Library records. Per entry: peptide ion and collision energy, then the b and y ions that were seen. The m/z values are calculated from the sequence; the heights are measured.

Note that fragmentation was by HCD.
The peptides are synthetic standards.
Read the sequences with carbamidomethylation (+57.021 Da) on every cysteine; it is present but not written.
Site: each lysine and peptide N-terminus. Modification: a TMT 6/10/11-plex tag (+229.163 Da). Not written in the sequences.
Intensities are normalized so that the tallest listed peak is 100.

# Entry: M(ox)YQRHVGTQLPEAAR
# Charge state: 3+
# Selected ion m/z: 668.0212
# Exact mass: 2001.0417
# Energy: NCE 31
> (175.12, 100%) y1
> (317.19, 100%) y3
> (412.72, 50%) b4^2+
> (543.29, 50%) y5
> (730.39, 50%) b10^2+
> (813.43, 50%) y14^2+
> (843.44, 50%) b12^2+
> (942.50, 100%) y9

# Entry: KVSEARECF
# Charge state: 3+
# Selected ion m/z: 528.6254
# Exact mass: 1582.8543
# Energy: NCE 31
> (166.09, 30%) y1
> (294.22, 43%) b1^2+
> (326.12, 19%) y2
> (343.75, 26%) b2^2+
> (387.27, 24%) b3^2+
> (451.79, 100%) b4^2+
> (487.31, 35%) b5^2+
> (565.36, 9%) b6^2+
> (629.88, 22%) b7^2+
> (682.30, 85%) y5
> (811.34, 15%) y6
> (898.37, 44%) y7
> (997.44, 39%) y8

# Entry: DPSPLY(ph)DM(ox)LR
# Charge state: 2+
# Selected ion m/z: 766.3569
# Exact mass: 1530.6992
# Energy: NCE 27
> (175.12, 11%) y1
> (288.20, 4%) y2
> (345.20, 100%) b1
> (435.24, 13%) y3
> (442.25, 2%) b2
> (502.22, 1%) y7^2+
> (529.28, 11%) b3
> (550.27, 1%) y4
> (594.26, 2%) y9^2+
> (739.42, 3%) b5
> (1003.43, 4%) y7
> (1097.48, 6%) b7
> (1187.52, 23%) y9

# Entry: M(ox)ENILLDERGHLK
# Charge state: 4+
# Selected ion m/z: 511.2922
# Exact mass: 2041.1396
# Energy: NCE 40
> (313.71, 4%) y3^2+
> (323.53, 2%) y6^3+
> (342.22, 3%) y4^2+
> (376.28, 33%) y1
> (377.21, 25%) b1
> (420.27, 14%) y5^2+
> (484.80, 100%) y6^2+
> (489.36, 21%) y2
> (506.25, 20%) b2
> (542.31, 38%) y7^2+
> (556.30, 45%) b12^3+
> (598.85, 72%) y8^2+
> (620.29, 66%) b3
> (626.42, 6%) y3
> (655.39, 45%) y9^2+
> (680.36, 5%) b9^2+
> (683.44, 14%) y4
> (711.94, 3%) y10^2+
> (733.38, 25%) b4
> (777.40, 1%) b11^2+
> (846.46, 3%) b5

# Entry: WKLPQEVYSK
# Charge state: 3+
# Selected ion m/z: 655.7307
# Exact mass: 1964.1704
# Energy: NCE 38
> (313.69, 2%) y3^2+
> (376.28, 26%) y1
> (387.26, 56%) b2^2+
> (416.25, 16%) b1
> (443.80, 78%) b3^2+
> (463.31, 51%) y2
> (492.33, 3%) b4^2+
> (540.30, 4%) y7^2+
> (556.36, 41%) b5^2+
> (596.84, 1%) y8^2+
> (620.88, 100%) b6^2+
> (626.37, 73%) y3
> (670.41, 40%) b7^2+
> (725.44, 32%) y4
> (751.94, 13%) b8^2+
> (773.51, 17%) b2
> (775.47, 14%) y9^2+
> (795.46, 4%) b9^2+
> (854.48, 20%) y5
> (886.59, 14%) b3
> (982.54, 6%) y6
> (1079.59, 38%) y7
> (1111.70, 1%) b5
> (1192.68, 5%) y8
> (1240.75, 4%) b6
> (1339.81, 2%) b7

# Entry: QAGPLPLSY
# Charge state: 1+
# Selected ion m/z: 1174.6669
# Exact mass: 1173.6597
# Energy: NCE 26
> (358.23, 16%) b1
> (429.27, 23%) b2
> (479.25, 19%) y4
> (486.29, 16%) b3
> (583.34, 5%) b4
> (689.39, 5%) y6
> (696.42, 100%) b5
> (746.41, 7%) y7
> (793.48, 3%) b6
> (817.45, 13%) y8
> (906.56, 39%) b7
> (993.59, 27%) b8

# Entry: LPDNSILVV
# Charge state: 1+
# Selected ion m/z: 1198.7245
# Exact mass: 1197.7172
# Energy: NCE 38
> (217.15, 1%) y2
> (343.25, 100%) b1
> (440.31, 3%) b2
> (555.33, 53%) b3
> (669.38, 21%) b4
> (756.41, 55%) b5
> (869.49, 29%) b6
> (982.58, 19%) b7
> (1081.65, 4%) b8

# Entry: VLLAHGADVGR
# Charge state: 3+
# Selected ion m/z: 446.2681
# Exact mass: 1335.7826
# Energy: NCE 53
> (175.12, 33%) y1
> (232.14, 6%) y2
> (329.24, 100%) b1
> (331.21, 33%) y3
> (442.32, 75%) b2
> (446.24, 2%) y4
> (517.27, 2%) y5
> (555.41, 24%) b3
> (574.29, 10%) y6
> (626.44, 7%) b4